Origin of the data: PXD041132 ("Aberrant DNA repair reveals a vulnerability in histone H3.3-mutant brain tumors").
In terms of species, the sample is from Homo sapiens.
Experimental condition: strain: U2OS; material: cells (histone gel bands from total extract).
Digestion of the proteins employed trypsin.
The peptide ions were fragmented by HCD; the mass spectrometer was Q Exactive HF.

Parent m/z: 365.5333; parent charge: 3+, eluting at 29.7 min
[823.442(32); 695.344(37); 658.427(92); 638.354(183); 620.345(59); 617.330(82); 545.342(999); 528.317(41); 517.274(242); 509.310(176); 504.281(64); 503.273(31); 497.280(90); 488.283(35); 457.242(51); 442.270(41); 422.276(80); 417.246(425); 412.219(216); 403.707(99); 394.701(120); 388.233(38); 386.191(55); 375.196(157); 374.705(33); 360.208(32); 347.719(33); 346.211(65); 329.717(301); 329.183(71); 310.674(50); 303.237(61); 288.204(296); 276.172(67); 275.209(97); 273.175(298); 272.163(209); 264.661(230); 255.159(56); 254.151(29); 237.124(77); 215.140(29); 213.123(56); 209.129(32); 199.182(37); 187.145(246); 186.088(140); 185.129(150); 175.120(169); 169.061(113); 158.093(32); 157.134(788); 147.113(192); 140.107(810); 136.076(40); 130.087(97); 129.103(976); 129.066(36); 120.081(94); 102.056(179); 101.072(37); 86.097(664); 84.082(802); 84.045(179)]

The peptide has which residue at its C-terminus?
Lysine (K)

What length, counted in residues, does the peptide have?
The peptide has 9 residues.

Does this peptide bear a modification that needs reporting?
Yes, as follows: propionylation on K2.

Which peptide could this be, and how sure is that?
  SK[Propionyl]GQESFKK: 0.90

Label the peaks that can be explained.
129.10	y1-H2O
84.08	imm. K-NH3
412.22	y7^2
272.16	b2
147.11	y1
638.35	y5
84.05	imm. E-H2O
102.06	imm. E
509.31	y4
375.20	y6-NH3^2
403.71	y7-NH3^2
130.09	y1-NH3
275.21	y2
120.08	imm. F
422.28	y3
329.18	b3
504.28	y8^2
620.35	y5-H2O
255.16	y4^2
457.24	b4
310.67	y5-H2O^2
101.07	imm. Q
374.71	y6-H2O^2
823.44	y7
254.15	b2-H2O

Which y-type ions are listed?
y1, y2, y3, y4, y5, y7 and y8.

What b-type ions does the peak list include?
b2, b3 and b4.

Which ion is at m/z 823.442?
Identity of m/z 823.442: y7 - the last 7 residues (GQESFKK), charge 1+.

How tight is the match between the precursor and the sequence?
Computed m/z 365.5329, giving +1.2 ppm error.